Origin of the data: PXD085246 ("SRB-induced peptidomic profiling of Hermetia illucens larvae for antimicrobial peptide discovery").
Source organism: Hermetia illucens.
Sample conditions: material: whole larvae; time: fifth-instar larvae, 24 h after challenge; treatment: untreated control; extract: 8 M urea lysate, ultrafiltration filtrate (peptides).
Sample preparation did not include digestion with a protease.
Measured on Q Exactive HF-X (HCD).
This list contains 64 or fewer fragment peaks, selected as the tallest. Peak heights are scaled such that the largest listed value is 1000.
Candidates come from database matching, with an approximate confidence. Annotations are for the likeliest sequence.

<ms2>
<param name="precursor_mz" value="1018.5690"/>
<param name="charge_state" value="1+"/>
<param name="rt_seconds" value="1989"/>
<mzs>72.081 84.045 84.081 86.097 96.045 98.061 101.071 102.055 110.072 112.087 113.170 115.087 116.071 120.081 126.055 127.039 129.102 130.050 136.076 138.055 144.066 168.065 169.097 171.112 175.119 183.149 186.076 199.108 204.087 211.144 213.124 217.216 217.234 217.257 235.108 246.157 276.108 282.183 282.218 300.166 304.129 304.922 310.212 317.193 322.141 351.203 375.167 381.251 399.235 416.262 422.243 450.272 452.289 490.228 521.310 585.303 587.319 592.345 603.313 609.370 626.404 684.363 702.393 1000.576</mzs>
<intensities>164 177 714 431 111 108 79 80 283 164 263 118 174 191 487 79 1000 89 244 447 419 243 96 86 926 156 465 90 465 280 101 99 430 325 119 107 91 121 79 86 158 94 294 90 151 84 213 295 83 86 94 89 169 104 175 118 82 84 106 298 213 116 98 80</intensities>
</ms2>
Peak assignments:
- y1, 175.119
- y2, 246.157
- y3, 317.193
- y4, 416.262
- y6, 626.404
- b2, 235.108
- b3, 322.141
- b5, 490.228
- b6, 603.313
- y6-NH3, 609.370
- b6-H2O, 585.303
- b7-H2O, 684.363
- internal APL, 282.183
- internal PLV, 310.212
- internal APLV, 381.251
- internal PLVAA, 452.289
- immonium V, 72.081
- immonium L/I, 86.097
- immonium R-NH3, 112.087
- immonium Y, 136.076
Peptide: AYSAPLVAAR
Conf.: uncertain, 45%
Close rivals: AYSAPVLAAR, outside chance, 25%
The peaks leave doubt about the order of one residue pair.